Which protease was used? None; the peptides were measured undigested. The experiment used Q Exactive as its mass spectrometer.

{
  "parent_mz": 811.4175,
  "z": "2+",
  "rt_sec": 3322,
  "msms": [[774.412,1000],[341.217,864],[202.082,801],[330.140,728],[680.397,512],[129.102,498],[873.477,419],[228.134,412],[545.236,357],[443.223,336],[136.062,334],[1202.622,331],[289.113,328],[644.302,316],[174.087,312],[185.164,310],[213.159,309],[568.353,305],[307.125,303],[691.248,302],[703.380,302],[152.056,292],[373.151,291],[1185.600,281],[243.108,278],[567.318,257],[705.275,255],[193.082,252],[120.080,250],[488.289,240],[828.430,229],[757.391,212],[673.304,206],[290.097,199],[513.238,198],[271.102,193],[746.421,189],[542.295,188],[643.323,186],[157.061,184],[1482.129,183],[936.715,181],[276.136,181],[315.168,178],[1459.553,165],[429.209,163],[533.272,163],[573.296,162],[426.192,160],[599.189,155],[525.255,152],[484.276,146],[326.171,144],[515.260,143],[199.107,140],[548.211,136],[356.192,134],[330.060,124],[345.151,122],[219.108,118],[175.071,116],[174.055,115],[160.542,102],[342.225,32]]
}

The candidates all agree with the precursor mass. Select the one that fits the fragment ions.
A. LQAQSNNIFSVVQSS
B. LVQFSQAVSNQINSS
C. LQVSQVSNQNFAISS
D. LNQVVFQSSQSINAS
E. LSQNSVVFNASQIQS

B. Count the b and y ions that match: 2 for A, 9 for B, 2 for C, 2 for D and 1 for E.

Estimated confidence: 99%
Fragment ions: 120.08 (imm. F); 175.07 (y2-H2O); 185.16 (a2); 193.08 (y2); 213.16 (b2); 289.11 (y3-H2O); 290.10 (y3-NH3); 307.13 (y3); 315.17 (INS internal); 330.14 (SNQ internal); 341.22 (b3); 356.19 (NQI internal); 429.21 (VSNQ internal); 443.22 (SNQI internal); 488.29 (b4); 644.30 (y6-H2O); 703.38 (b6); 746.42 (a7); 757.39 (b7-NH3); 774.41 (b7); 873.48 (b8); 1185.60 (b11-NH3); 1202.62 (b11)